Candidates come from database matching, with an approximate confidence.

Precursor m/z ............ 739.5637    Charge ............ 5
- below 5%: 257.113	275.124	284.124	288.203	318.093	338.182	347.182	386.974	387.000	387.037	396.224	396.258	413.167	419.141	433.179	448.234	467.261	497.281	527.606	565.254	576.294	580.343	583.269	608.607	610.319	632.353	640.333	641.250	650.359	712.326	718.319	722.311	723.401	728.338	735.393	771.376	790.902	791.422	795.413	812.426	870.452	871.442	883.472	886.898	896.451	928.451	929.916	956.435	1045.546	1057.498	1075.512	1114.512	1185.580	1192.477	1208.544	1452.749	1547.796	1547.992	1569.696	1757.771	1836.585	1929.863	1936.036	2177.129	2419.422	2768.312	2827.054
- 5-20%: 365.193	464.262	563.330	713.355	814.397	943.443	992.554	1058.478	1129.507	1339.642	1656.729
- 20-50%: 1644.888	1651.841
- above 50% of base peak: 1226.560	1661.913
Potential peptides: {"NIHVVSYDEKPGIQAIATTSDDLPADETHQC[Carbamidomethyl]IR": 0.99}
PTMs: carbamidomethylation on C31; Theoretical neutral mass: 3692.7741 Da; Share of listed intensity explained: 59%; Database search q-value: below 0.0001; Residues whose order the peaks leave open: N1-H3, Y7-D8, P11-I13, D21-L23, I32-R33
Peaks accounted for:
- y10+, 1226.560
- b15+, 1651.841
- y14+, 1656.729
- y8+, 1058.478
- b5+, 563.330
- b4+, 464.262
- b3+, 365.193
- y9+, 1129.507
- y7+, 943.443
- y5+, 713.355
- y6+, 814.397
- b13+, 1452.749
- int SDD, 318.093
- b8+, 928.451
- b9+, 1057.498
- y13+, 1569.696
- y15+, 1757.771
- y4+, 576.294
- y3+, 448.234
- b6+, 650.359
- b10+, 1185.580
- int PGIQA, 467.261
- b14++, 790.902
- b3-H2O+, 347.182
- b7-H2O+, 795.413
- int PGIQ, 396.224
- int TSDD, 419.141
- y17+, 1929.863
- b14+++, 527.606
- y10-H2O+, 1208.544
- int PAD, 284.124
- int PGIQAI, 580.343
- y2+, 288.203
- b6-H2O+, 632.353
- int PADE, 413.167
- y16++, 929.916
- int KPGI, 396.258
- y9++, 565.254
- y17-H2O++, 956.435

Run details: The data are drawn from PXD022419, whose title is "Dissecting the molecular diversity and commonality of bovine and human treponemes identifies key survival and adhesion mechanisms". Experimental condition: organism: Treponema phagedenis; material: cell pellet. Enzymatic digestion was performed using trypsin. The mass spectrometer used for acquisition was Q Exactive.